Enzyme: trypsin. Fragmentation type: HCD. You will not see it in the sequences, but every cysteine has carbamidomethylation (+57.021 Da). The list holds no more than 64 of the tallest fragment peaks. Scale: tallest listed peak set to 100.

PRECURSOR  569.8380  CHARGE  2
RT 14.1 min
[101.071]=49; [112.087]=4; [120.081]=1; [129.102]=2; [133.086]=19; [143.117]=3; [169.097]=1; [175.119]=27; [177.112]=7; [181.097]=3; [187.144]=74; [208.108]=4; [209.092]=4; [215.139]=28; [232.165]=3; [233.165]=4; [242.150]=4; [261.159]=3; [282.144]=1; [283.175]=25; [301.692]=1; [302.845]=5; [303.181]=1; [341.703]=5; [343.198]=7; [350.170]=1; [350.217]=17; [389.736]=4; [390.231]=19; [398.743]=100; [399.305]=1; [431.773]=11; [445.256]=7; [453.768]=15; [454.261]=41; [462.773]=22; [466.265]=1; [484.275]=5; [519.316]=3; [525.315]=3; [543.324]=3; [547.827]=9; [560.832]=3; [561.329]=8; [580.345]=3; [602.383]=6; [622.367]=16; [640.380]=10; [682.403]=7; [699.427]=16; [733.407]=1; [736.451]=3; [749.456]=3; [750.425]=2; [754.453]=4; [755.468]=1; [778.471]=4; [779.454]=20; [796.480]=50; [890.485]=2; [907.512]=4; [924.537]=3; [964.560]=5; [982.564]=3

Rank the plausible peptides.
TLQPPSALRR (very strong, 99%)

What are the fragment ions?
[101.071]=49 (imm(Q)); [112.087]=4 (imm(R-17)); [120.081]=1 (n/a); [129.102]=2 (n/a); [133.086]=19 (n/a); [143.117]=3 (n/a); [169.097]=1 (n/a); [175.119]=27 (y_1); [177.112]=7 (n/a); [181.097]=3 (n/a); [187.144]=74 (a_2); [208.108]=4 (n/a); [209.092]=4 (n/a); [215.139]=28 (b_2); [232.165]=3 (n/a); [233.165]=4 (n/a); [242.150]=4 (internal LQ); [261.159]=3 (n/a); [282.144]=1 (internal PPS); [283.175]=25 (n/a); [301.692]=1 (y_5^2); [302.845]=5 (n/a); [303.181]=1 (n/a); [341.703]=5 (y_6-17^2); [343.198]=7 (b_3); [350.170]=1 (n/a); [350.217]=17 (y_6^2); [389.736]=4 (y_7-18^2); [390.231]=19 (y_7-17^2); [398.743]=100 (y_7^2); [399.305]=1 (n/a); [431.773]=11 (n/a); [445.256]=7 (n/a); [453.768]=15 (y_8-18^2); [454.261]=41 (y_8-17^2); [462.773]=22 (y_8^2); [466.265]=1 (internal PPSAL); [484.275]=5 (n/a); [519.316]=3 (y_9^2); [525.315]=3 (internal PSALR); [543.324]=3 (n/a); [547.827]=9 (n/a); [560.832]=3 (precursor-18^2); [561.329]=8 (precursor-17^2); [580.345]=3 (n/a); [602.383]=6 (n/a); [622.367]=16 (internal PPSALR); [640.380]=10 (n/a); [682.403]=7 (y_6-17); [699.427]=16 (y_6); [733.407]=1 (n/a); [736.451]=3 (n/a); [749.456]=3 (n/a); [750.425]=2 (n/a); [754.453]=4 (n/a); [755.468]=1 (n/a); [778.471]=4 (y_7-18); [779.454]=20 (y_7-17); [796.480]=50 (y_7); [890.485]=2 (n/a); [907.512]=4 (y_8-17); [924.537]=3 (y_8); [964.560]=5 (b_9); [982.564]=3 (n/a)

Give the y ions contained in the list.
y1, y5, y6, y7, y8 and y9.

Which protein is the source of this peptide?
Neurosecretory protein VGF (VGF, O15240, Homo sapiens), residues 554 to 563.

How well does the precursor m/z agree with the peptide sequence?
Referenced to the computed m/z of 569.8382, the error is -0.3 ppm.